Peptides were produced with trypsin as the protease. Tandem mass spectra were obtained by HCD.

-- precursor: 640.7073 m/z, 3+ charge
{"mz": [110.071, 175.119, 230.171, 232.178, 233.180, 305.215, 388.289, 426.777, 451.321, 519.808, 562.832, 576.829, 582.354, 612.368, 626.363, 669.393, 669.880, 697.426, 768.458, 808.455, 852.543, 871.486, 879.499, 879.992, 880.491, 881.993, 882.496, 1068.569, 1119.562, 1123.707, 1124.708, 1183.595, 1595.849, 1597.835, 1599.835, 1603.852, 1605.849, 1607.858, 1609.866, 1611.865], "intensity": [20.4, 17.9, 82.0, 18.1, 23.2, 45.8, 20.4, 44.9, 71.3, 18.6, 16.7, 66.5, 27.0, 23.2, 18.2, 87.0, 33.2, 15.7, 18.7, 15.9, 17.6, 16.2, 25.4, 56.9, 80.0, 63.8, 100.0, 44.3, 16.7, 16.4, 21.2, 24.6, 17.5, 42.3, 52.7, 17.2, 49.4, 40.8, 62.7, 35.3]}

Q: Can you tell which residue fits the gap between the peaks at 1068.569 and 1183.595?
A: They sit 115.026 apart, and that matches aspartate (D) (residue mass 115.027).

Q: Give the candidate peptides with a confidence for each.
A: (+304.21)-K(+304.21)DGENVSMK(+304.21) [very high]

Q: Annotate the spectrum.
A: 305.215 [cleaved tag]; 426.777 [b2(2+)]; 451.321 [y1]; 519.808 [b4(2+)]; 576.829 [b5(2+)]; 626.363 [b6(2+)]; 669.393 [y3]; 669.880 [b7(2+)]; 768.458 [y4]; 852.543 [b2]; 882.496 [y5]; 1068.569 [y7]; 1183.595 [y8]

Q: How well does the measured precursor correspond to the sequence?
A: Calculation gives m/z 640.7062, hence an error of +1.7 ppm.

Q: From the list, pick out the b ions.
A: b2, b4, b5, b6 and b7.

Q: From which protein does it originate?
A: Spermatid perinuclear RNA-binding protein (STRBP, Q96SI9), residues 176 to 184.